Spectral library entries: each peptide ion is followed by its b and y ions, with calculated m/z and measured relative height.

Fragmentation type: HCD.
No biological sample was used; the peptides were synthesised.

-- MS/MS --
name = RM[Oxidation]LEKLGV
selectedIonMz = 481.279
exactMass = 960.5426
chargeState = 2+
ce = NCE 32
|mass|rel_int|assignment|
|-----|-----|-----|
|118.0863|20|y1|
|175.1077|62|y2|
|288.1918|21|y3|
|304.1438|4|b2|
|337.6863|7|b5²⁺|
|394.2284|82|b6²⁺|
|416.2867|8|y4|
|417.2278|13|b3|
|422.7391|39|b7²⁺|
|545.3293|1|y5|
|546.2704|71|b4|
|674.3654|100|b5|
|787.4495|25|b6|
|844.4709|5|b7|

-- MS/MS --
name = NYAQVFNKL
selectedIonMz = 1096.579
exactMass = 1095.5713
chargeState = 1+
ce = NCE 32
|mass|rel_int|assignment|
|-----|-----|-----|
|260.1969|22|y2|
|278.1135|100|b2|
|349.1506|81|b3|
|374.2398|19|y3|
|477.2092|78|b4|
|521.3082|37|y4|
|576.2776|54|b5|
|620.3766|20|y5|
|723.3461|14|b6|
|748.4352|7|y6|
|819.4723|11|y7|
|837.3890|3|b7|
|982.5356|3|y8|

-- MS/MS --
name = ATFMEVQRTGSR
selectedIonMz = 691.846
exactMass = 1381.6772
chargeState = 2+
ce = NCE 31
|mass|rel_int|assignment|
|-----|-----|-----|
|175.1190|100|y1|
|319.1725|23|y3|
|320.1605|46|b3|
|402.2278|54|y7²⁺|
|420.2201|37|y4|
|532.2693|24|y9²⁺|
|580.2435|20|b5|
|605.8035|29|y10²⁺|
|656.3273|42|y11²⁺|
|679.3120|15|b6|
|803.4482|10|y7|
|932.4908|12|y8|
|963.4717|17|b8|
|1121.5408|14|b10|
|1208.5729|45|b11|

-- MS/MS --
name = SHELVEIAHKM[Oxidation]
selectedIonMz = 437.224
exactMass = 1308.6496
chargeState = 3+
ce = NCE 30
|mass|rel_int|assignment|
|-----|-----|-----|
|166.0532|10|y1|
|216.1072|10|y3²⁺|
|225.0982|72|b2|
|251.6257|21|y4²⁺|
|294.1482|41|y2|
|308.1678|17|y5²⁺|
|348.1716|4|b6²⁺|
|354.1408|64|b3|
|372.6891|3|y6²⁺|
|422.2233|6|y7²⁺|
|431.2071|57|y3|
|440.2322|2|b8²⁺|
|467.2249|100|b4|
|478.7653|5|y8²⁺|
|502.2442|82|y4|
|543.2866|10|y9²⁺|
|566.2933|58|b5|
|572.8091|4|b10²⁺|
|615.3283|35|y5|
|695.3359|67|b6|
|744.3709|24|y6|
|808.4199|7|b7|
|843.4393|8|y7|

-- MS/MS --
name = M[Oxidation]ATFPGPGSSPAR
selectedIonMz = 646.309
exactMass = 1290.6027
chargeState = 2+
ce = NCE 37
|mass|rel_int|assignment|
|-----|-----|-----|
|175.1190|4|y1|
|219.0798|48|b2|
|320.1275|14|b3|
|336.1772|8|y7²⁺|
|343.2088|4|y3|
|364.6879|2|y8²⁺|
|413.2143|12|y9²⁺|
|430.2408|3|y4|
|486.7485|2|y10²⁺|
|517.2729|2|y5|
|574.2944|4|y6|
|671.3471|12|y7|
|728.3686|16|y8|
|825.4213|100|y9|
|972.4897|15|y10|
|1073.5375|8|y11|
|1144.5746|2|y12|

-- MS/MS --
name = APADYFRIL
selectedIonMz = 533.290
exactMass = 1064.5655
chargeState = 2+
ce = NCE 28
|mass|rel_int|assignment|
|-----|-----|-----|
|132.1019|1|y1|
|169.0972|24|b2|
|240.1343|6|b3|
|355.1612|6|b4|
|401.2871|4|y3|
|411.2007|3|b7²⁺|
|467.7427|2|b8²⁺|
|497.7715|100|y8²⁺|
|518.2245|1|b5|
|548.3555|13|y4|
|711.4188|19|y5|
|821.3940|2|b7|
|826.4457|34|y6|
|897.4828|55|y7|
|994.5356|5|y8|

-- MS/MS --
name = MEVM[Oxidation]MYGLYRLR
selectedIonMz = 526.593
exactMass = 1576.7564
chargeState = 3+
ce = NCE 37
|mass|rel_int|assignment|
|-----|-----|-----|
|175.1190|49|y1|
|261.0904|73|b2|
|288.2030|12|y2|
|304.1874|2|y4²⁺|
|360.1588|8|b3|
|389.2401|18|y6²⁺|
|444.3041|4|y3|
|470.7718|49|y7²⁺|
|536.2921|100|y8²⁺|
|607.3674|6|y4|
|609.8098|37|y9²⁺|
|659.3439|29|y10²⁺|
|720.4515|4|y5|
|723.8652|20|y11²⁺|
|777.4730|25|y6|
|940.5363|20|y7|
|1071.5768|12|y8|

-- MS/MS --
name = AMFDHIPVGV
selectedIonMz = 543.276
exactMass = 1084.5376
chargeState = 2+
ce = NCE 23
|mass|rel_int|assignment|
|-----|-----|-----|
|118.0863|16|y1|
|175.1077|95|y2|
|203.0849|14|b2|
|274.1761|5|y3|
|350.1533|2|b3|
|358.1653|1|b6²⁺|
|371.2289|24|y4|
|406.6916|16|b7²⁺|
|442.2372|18|y8²⁺|
|456.2258|6|b8²⁺|
|484.3130|2|y5|
|484.7366|9|b9²⁺|
|507.7575|4|y9²⁺|
|602.2391|7|b5|
|621.3719|1|y6|
|715.3232|59|b6|
|736.3988|5|y7|
|812.3760|8|b7|
|883.4672|35|y8|
|911.4444|100|b8|
|968.4658|27|b9|
|1014.5077|1|y9|

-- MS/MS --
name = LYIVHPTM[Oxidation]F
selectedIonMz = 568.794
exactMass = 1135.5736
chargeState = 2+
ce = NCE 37
|mass|rel_int|assignment|
|-----|-----|-----|
|166.0863|19|y1|
|277.1547|70|b2|
|313.1216|37|y2|
|390.2387|12|b3|
|414.1693|19|y3|
|489.3072|2|b4|
|511.2221|100|y4|
|626.3661|7|b5|
|648.2810|19|y5|
|747.3494|10|y6|
|824.4665|2|b7|
|860.4335|24|y7|
|1023.4968|9|y8|

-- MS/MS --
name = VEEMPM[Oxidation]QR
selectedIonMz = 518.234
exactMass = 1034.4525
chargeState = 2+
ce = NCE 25
|mass|rel_int|assignment|
|-----|-----|-----|
|175.1190|2|y1|
|229.1183|75|b2|
|274.1365|16|y4²⁺|
|303.1775|2|y2|
|339.6567|4|y5²⁺|
|358.1609|52|b3|
|404.1780|5|y6²⁺|
|450.2129|2|y3|
|468.6993|6|y7²⁺|
|489.2014|10|b4|
|547.2657|100|y4|
|678.3062|34|y5|
|807.3488|98|y6|
|936.3914|15|y7|

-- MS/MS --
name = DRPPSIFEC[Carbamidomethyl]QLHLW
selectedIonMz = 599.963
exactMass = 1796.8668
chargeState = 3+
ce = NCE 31
|mass|rel_int|assignment|
|-----|-----|-----|
|205.0972|16|y1|
|272.1353|9|b2|
|277.1401|1|b5²⁺|
|318.1812|11|y2|
|333.6821|2|b6²⁺|
|369.1881|5|b3|
|407.2163|7|b7²⁺|
|428.7104|9|y6²⁺|
|455.2401|26|y3|
|471.7376|6|b8²⁺|
|493.2317|1|y7²⁺|
|551.7529|2|b9²⁺|
|553.2729|54|b5|
|566.7659|6|y8²⁺|
|568.3242|11|y4|
|615.7822|1|b10²⁺|
|666.3569|100|b6|
|672.3243|2|b11²⁺|
|696.3828|9|y5|
|740.8537|4|b12²⁺|
|813.4254|26|b7|
|856.4134|32|y6|
|942.4680|14|b8|
|985.4560|19|y7|
|1102.4987|1|b9|
|1132.5244|9|y8|
|1230.5571|2|b10|
|1343.6412|1|b11|